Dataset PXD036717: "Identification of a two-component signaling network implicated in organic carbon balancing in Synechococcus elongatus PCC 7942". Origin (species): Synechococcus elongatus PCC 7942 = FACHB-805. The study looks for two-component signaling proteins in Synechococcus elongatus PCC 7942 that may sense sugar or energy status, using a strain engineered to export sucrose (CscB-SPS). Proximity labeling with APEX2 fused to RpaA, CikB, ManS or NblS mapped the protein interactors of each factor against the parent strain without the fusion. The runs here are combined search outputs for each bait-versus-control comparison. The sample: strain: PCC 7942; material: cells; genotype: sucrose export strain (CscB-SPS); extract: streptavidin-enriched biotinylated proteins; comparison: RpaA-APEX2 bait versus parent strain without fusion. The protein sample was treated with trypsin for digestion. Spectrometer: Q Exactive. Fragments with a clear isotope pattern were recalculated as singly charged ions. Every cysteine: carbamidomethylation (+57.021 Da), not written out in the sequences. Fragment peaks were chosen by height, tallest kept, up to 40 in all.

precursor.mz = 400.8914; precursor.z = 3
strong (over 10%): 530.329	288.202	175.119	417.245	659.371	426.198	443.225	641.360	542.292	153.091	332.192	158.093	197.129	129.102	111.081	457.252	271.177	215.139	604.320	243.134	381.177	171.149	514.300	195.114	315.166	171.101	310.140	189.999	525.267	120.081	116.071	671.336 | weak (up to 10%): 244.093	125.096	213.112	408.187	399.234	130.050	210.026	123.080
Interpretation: KADQVELEIR, near certain
Formula: C51H89N15O18 | Calculated monoisotopic mass: 1199.6510 Da | Precursor mass error: +1.1 ppm | Matched intensity: 72% | Cleavages seen: 7 of 9 | From protein: Small ribosomal subunit protein uS3 (rpsC, Q31L13) | Organism: Synechococcus elongatus | Residues the ladder does not order: K1-D3
Annotated peaks:
* 175.119 = y1
* 288.202 = y2
* 417.245 = y3
* 530.329 = y4
* 659.371 = y5
* 315.166 = b3
* 443.225 = b4
* 542.292 = b5
* 671.336 = b6
* 158.093 = y1-NH3
* 271.177 = y2-NH3
* 399.234 = y3-H2O
* 641.360 = y5-H2O
* 426.198 = b4-NH3
* 213.112 = b4-H2O^2
* 525.267 = b5-NH3
* 514.300 = a5
* 215.139 = internal EL-CO
* 243.134 = internal EL
* 244.093 = internal DQ